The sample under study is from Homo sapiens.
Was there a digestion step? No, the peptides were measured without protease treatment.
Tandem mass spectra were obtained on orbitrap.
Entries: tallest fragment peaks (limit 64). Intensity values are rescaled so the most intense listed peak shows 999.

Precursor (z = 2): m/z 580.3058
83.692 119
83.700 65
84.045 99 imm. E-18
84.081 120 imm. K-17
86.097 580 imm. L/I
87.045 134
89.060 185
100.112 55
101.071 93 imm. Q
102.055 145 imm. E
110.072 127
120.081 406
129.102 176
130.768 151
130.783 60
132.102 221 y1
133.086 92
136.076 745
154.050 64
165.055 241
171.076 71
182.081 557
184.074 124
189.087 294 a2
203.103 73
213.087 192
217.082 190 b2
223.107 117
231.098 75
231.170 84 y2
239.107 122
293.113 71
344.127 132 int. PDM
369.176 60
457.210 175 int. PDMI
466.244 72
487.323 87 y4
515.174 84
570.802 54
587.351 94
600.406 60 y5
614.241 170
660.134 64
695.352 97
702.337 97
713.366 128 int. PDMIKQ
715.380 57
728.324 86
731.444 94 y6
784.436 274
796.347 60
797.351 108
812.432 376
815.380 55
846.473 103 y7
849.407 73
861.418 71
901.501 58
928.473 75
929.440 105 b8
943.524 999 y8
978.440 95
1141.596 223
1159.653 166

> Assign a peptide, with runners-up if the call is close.
SEPDMIKQVL
How sure: 0.99

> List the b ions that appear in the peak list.
b2 and b8.